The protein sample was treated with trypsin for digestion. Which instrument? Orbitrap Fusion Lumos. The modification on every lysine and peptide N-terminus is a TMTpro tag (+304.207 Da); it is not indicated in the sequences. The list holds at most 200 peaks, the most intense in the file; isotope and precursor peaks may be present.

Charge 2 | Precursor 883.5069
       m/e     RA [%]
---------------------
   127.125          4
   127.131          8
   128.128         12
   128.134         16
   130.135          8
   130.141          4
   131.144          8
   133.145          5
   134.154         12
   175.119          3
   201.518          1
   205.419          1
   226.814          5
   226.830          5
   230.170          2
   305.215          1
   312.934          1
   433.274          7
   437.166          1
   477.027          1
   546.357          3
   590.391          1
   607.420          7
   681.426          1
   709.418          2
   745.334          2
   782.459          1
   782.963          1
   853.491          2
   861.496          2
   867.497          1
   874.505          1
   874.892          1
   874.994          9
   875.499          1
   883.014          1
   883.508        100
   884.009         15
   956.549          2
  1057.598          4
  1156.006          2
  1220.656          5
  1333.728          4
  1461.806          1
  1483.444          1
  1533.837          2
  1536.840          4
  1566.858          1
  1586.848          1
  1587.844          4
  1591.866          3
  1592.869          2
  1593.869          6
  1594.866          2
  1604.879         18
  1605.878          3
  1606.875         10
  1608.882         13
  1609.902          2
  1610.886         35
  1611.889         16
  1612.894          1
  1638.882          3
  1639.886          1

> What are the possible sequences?
#1 QLYTGYEKR	very high, 99%

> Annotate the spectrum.
127.125 → reporter ion
127.131 → reporter ion
128.128 → reporter ion
128.134 → reporter ion
130.135 → reporter ion
130.141 → reporter ion
131.144 → reporter ion
133.145 → reporter ion
134.154 → reporter ion
175.119 → y_1
305.215 → cleaved tag
433.274 → b_1
546.357 → b_2
590.391 → y_2-NH3
607.420 → y_2
681.426 → a_3
709.418 → b_3
867.497 → b_5
874.505 → precursor-H2O++
874.994 → precursor-NH3++
875.499 → precursor-NH3++ isotope
883.508 → precursor++
884.009 → precursor++ isotope
956.549 → y_5
1057.598 → y_6
1220.656 → y_7
1333.728 → y_8

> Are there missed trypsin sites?
It contains 1, located after K8.

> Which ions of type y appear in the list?
y1, y2, y5, y6, y7 and y8.